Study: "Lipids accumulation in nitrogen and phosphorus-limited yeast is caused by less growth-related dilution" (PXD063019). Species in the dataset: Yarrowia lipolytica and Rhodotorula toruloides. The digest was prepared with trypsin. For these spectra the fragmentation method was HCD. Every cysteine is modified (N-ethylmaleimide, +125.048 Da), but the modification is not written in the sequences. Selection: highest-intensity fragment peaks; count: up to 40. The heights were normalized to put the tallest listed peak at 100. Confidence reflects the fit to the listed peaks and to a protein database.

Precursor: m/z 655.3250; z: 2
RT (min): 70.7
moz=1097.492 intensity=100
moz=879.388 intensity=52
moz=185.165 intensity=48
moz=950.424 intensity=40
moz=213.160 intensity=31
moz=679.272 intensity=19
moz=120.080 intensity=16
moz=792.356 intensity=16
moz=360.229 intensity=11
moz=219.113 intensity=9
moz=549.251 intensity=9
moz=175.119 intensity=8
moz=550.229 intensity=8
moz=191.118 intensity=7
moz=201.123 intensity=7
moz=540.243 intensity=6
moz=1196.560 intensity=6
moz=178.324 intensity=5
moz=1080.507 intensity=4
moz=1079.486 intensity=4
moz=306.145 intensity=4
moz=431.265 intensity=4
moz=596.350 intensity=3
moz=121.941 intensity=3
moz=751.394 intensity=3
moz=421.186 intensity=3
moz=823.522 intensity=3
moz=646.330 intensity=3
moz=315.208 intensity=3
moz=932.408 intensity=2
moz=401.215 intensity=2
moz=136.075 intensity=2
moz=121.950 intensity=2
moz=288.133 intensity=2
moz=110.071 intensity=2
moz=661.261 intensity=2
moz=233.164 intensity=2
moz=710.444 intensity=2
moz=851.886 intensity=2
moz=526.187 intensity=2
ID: LVFASLEEMDR (prob. 0.99)
Elemental formula: C57H92N14O19S
Monoisotopic mass: 1308.6384 Da
Share of listed intensity explained: 90%
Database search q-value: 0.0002
Assigned peaks:
120.080  immonium F
175.119  y1
185.165  a2
191.118  internal-FA-CO
201.123  internal-SL
213.160  b2
219.113  internal-FA
288.133  internal-FAS-H2O
306.145  internal-FAS
360.229  b3
421.186  y3
431.265  b4
540.243  y9-H2O^2+
549.251  y9^2+
550.229  y4
661.261  y5-H2O
679.272  y5
792.356  y6
879.388  y7
932.408  y8-H2O
950.424  y8
1079.486  y9-H2O
1097.492  y9
1196.560  y10